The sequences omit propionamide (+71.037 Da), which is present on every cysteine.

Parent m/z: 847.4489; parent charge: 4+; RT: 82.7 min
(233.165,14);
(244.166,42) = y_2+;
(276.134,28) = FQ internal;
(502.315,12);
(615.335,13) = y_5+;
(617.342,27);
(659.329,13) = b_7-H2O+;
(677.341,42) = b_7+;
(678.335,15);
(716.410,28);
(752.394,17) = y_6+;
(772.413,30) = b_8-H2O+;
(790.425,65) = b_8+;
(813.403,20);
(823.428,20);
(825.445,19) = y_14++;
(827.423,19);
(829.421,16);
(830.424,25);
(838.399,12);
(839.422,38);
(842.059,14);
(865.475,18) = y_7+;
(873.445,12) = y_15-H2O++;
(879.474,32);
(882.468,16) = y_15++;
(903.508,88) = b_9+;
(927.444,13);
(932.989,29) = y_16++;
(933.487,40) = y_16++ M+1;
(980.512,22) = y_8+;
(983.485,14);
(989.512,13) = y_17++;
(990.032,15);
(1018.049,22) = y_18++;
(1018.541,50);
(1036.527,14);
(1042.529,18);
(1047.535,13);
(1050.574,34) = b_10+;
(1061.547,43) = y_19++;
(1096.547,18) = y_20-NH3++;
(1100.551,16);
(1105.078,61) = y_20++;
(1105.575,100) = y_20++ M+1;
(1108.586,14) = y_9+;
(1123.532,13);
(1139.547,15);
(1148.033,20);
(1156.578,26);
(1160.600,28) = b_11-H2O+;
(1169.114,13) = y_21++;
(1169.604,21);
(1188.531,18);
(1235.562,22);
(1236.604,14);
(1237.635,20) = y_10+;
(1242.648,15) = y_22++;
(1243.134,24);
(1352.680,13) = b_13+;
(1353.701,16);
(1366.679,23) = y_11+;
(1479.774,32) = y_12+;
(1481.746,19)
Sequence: GPHLANSILFQSSGLTNGIIEEKDIHEELPK
Estimated probability: 0.99
Chemical formula: C150H240N40O49
Calculated monoisotopic mass: 3385.7518 Da
Mass error: +4.3 ppm
Bond coverage: 20 of 30
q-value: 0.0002
Protein match: Guanine nucleotide-binding protein-like 3 (GNL3, Q9BVP2)
Location: 445-475
Taxon: Homo sapiens

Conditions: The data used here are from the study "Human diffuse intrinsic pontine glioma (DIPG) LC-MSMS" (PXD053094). Source organism: Homo sapiens. Whole-cell lysates of DIPG cells immunoprecipitated with anti-Flag affinity gel, eluates run on SDS-PAGE, Coomassie-stained bands excised, in-gel digested and analysed by LC-MS/MS on a Q Exactive HF; database search against human UniProt at 1% FDR. Sample details: material: anti-Flag immunoprecipitate from whole-cell lysate; extract: Flag affinity pull-down, SDS-PAGE gel bands. Enzymatic digestion was performed using trypsin. How were the spectra acquired? On Q Exactive HF, using HCD.